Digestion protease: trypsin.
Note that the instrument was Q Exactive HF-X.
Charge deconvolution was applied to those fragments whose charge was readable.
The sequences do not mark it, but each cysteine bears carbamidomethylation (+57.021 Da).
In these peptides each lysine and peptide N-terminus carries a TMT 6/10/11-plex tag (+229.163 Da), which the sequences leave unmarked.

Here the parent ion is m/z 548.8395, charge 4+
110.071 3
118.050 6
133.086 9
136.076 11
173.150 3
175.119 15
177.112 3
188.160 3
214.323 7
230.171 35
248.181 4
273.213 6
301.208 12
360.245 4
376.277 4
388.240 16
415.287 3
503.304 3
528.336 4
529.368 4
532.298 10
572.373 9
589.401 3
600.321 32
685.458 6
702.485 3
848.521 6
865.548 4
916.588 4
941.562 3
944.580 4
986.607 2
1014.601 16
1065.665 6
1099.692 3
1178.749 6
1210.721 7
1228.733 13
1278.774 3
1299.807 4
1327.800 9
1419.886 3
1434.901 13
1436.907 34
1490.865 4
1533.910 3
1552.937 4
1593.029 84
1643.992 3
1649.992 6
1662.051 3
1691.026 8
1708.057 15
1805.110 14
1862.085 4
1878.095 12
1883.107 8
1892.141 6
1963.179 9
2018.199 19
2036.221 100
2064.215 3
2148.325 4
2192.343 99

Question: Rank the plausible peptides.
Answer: ASPN[Deamidated]GKLTVYLGKR - almost certain

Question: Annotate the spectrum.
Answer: 136.076 is immonium Y; 175.119 is y1; 230.171 is cleaved tag; 273.213 is a1; 301.208 is b1; 360.245 is a2; 388.240 is b2; 415.287 is int. GK; 572.373 is y3-NH3; 589.401 is y3; 600.321 is b4; 685.458 is y4-NH3; 702.485 is y4; 848.521 is y5-NH3; 865.548 is y5; 986.607 is a6; 1014.601 is b6; 1065.665 is y7; 1178.749 is y8; 1210.721 is b8-H2O; 1228.733 is b8; 1299.807 is a9; 1327.800 is b9; 1490.865 is b10; 1593.029 is y10; 1691.026 is y11-NH3; 1708.057 is y11; 1805.110 is y12; 1892.141 is y13; 2192.343 is precursor

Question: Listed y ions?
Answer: y1, y3, y4, y5, y7, y8, y10, y11, y12 and y13.

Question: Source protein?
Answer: Beta-arrestin-1 (ARRB1, P49407), residues 12 to 25.